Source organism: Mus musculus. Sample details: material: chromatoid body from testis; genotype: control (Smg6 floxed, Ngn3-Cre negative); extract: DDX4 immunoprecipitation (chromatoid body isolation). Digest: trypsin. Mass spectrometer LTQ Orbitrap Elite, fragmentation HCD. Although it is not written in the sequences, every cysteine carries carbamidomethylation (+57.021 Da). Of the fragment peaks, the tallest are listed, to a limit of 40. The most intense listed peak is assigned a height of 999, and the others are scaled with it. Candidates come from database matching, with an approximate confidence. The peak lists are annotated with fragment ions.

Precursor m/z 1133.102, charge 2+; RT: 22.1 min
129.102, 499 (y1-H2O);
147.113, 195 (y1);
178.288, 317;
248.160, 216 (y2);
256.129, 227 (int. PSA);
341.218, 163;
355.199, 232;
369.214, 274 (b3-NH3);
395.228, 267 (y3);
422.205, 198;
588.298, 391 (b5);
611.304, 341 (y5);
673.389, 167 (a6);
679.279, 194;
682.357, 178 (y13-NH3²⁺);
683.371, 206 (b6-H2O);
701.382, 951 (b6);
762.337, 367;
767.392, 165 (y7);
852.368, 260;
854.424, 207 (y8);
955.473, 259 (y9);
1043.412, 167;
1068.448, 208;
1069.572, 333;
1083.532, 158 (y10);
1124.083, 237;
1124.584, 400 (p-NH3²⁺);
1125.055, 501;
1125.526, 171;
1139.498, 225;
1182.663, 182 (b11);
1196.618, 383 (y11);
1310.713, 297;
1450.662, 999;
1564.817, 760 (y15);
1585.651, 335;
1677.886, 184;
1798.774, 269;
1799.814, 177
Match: KKESDLPSAILQTSGVSEFTK
Confidence: 99%
PTMs: none
Calculated mass: 2264.1900 Da
Bonds covered: 11 of 20
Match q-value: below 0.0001